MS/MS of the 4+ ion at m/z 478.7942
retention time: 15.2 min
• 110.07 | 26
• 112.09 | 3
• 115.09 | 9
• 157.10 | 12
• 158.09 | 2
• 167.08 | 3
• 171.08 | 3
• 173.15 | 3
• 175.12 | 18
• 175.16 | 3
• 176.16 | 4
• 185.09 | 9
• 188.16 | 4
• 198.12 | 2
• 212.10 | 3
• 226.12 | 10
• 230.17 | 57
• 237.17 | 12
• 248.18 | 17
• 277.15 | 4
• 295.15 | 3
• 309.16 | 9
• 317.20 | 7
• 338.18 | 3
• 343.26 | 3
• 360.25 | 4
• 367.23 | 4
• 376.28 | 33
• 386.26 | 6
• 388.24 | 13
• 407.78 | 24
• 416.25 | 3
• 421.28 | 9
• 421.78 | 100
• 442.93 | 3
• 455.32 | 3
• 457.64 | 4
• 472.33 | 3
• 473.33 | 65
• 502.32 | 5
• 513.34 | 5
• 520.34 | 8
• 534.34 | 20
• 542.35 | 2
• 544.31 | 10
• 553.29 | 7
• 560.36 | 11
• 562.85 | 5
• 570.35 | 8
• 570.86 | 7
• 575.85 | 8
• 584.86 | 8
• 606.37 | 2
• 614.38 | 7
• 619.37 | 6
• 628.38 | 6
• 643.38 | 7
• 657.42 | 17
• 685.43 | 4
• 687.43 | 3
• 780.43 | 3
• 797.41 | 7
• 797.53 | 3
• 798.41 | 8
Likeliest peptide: (tmt)-SAPK(tmt)PQTSPSPK(tmt)
Conf.: very high
Modified residues: a TMT 6/10/11-plex tag on the N-terminus, a TMT 6/10/11-plex tag on K4 and a TMT 6/10/11-plex tag on K12; Elemental formula: C77[13C]12H149N18[15N]3O24; Calculated mass: 1911.1398 Da; Error: +4.1 ppm; Matched intensity: 60%; Cleavages seen: 9 of 11; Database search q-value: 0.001; Source protein: Adenylyl cyclase-associated protein 1 (CAP1, Q01518); Residues: 301-312; Protein's organism: Homo sapiens; Measured neutral mass: 1911.148 Da; Peptide ends: one end was not made by the enzyme; Order not shown by the fragments: P3-K4, P5-Q6
Peak labels: 421.78 (b4++), 473.33 (y2+), 230.17 (intact tag), 376.28 (y1+), 534.34 (b6++), 657.42 (y4+), 388.24 (b2+), 237.17 (y2++), 157.10 (int. SP-CO), 560.36 (y3+), 226.12 (int. PQ), 185.09 (int. SP), 584.86 (b7++), 575.85 (b7-H2O++), 317.20 (b1+), 628.38 (b8++), 619.37 (b8-H2O++), 360.25 (a2+), 455.32 (y2-H2O+), 167.08 (int. SP-H2O), 542.35 (y3-H2O+), 198.12 (int. PQ-CO)

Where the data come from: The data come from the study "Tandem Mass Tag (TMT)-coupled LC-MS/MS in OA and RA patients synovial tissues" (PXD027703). Organism(s): Homo sapiens. enzyme=trypsin. Acquisition details: instrument Q Exactive, fragmentation HCD.